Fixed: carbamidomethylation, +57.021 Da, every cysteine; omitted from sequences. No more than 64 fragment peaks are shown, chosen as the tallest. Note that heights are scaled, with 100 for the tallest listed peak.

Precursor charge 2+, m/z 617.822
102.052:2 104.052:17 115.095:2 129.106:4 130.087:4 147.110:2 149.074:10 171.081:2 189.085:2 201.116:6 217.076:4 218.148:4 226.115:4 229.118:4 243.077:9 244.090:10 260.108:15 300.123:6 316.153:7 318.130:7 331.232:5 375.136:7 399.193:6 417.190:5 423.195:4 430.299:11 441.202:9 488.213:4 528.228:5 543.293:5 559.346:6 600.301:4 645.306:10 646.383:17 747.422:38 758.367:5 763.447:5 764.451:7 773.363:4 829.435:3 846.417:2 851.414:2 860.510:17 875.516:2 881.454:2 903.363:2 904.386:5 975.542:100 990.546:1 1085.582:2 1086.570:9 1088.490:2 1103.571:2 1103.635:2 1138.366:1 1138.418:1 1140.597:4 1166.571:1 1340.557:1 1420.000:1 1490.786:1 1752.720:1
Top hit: MQDLTSEVIAK
Confidence in the match: 0.99
Modified residues: none
Molecular formula: C52H91N13O19S
Monoisotopic mass: 1233.6275 Da
Explained intensity: 66%
Backbone bonds with an ion: 9 of 10
Ion assignments: imm. M 104.05, y1-NH3 130.09, y1 147.11, internal TS 189.09, y2 218.15, internal DL 229.12, b2-NH3 243.08, internal QD 244.09, b2 260.11, internal TSE 318.13, y3 331.23, b3 375.14, y4 430.30, b4 488.21, y10-H2O 2+ 543.29, y5 559.35, y6 646.38, y7 747.42, y8 860.51, y9 975.54, y10-H2O 1085.58, y10-NH3 1086.57

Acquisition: The sample derives from Arabidopsis thaliana. Recorded for this sample: material: seedlings, GFP immunoprecipitate; extract: anti-GFP co-immunoprecipitation. Enzyme: trypsin. Spectrometer: TripleTOF 5600.